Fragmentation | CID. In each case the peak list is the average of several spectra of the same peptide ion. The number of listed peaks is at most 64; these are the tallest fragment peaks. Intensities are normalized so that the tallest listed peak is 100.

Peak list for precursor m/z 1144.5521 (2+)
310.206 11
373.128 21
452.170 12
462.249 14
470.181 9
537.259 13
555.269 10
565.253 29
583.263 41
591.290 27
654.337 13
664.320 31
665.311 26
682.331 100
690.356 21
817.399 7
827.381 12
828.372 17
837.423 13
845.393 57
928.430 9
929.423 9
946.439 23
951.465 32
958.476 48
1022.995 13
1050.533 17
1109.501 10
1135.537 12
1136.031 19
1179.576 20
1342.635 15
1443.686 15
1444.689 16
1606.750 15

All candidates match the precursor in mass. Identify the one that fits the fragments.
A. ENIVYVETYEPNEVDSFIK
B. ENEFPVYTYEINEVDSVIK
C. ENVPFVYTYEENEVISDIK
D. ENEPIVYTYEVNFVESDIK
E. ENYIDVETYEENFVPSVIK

(D)
Matched b and y ions by option: 3 for A, 3 for B, 2 for C, 19 for D and 1 for E.

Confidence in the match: high
Peaks accounted for: internal-PIV = 310.206, b3 = 373.128, b4-H2O = 452.170, y4 = 462.249, b4 = 470.181, a5 = 555.269, b5-H2O = 565.253, b5 = 583.263, y5 = 591.290, a6 = 654.337, b6-H2O = 664.320, b6-NH3 = 665.311, b6 = 682.331, y6 = 690.356, a7 = 817.399, b7-H2O = 827.381, b7-NH3 = 828.372, y7 = 837.423, b7 = 845.393, b8-H2O = 928.430, b8-H2O 13C = 929.423, b8 = 946.439, y8 = 951.465, y16 2+ = 958.476, y17 2+ = 1022.995, y9 = 1050.533, b9 = 1109.501, prec-H2O 2+ = 1135.537, prec-NH3 2+ = 1136.031, y10 = 1179.576, y11 = 1342.635, y12 = 1443.686, y12 13C = 1444.689, y13 = 1606.750